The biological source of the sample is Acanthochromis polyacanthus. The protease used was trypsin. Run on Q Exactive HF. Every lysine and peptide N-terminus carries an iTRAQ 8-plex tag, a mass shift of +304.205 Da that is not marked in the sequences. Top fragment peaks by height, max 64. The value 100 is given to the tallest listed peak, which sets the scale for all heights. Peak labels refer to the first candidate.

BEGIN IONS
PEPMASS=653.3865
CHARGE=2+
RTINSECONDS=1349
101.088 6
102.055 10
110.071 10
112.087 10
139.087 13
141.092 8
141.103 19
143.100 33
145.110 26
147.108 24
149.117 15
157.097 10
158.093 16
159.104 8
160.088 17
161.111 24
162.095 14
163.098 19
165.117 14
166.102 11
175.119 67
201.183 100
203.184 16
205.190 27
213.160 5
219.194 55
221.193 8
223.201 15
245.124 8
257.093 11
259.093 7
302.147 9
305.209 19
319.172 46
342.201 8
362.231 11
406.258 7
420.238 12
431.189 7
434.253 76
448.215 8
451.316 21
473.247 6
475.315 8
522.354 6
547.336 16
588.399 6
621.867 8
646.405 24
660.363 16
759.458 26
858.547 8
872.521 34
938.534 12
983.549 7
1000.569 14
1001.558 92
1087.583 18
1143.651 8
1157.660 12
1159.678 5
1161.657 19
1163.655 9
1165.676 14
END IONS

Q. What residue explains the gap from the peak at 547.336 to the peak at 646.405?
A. The two peaks differ by 99.069; this matches valine (V), residue mass 99.068.

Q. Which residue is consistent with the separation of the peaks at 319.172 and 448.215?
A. A residue mass of 129.043, that of glutamate (E), matches the observed gap of 129.043.

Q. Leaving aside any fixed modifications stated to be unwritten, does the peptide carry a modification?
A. None.

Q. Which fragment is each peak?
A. y(1) +R = 175.119; y(3) +GS = 319.172; y(4) +E = 448.215; y(6) +LV = 660.363; y(8) +IV = 872.521; b(1) +E = 434.253; b(2) +I = 547.336; b(3) +V = 646.405; b(5) +LV = 858.547; y(1)-NH3 = 158.093; y(2)-NH3 = 245.124; y(3)-NH3 = 302.147; y(4)-NH3 = 431.189; a(1) = 406.258; internal-LVE = 342.201; imm(E) = 102.055; imm(R-NH3) = 112.087

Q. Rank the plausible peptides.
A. {"EIVLVEGSR": "99%"}

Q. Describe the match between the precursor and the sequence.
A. Calc. m/z 653.3876, error -1.7 ppm.

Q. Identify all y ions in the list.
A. y1, y3, y4, y6 and y8.

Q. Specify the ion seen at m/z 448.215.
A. m/z 448.215 is assigned as y(4), that is, the last 4 residues (EGSR), charge 1+.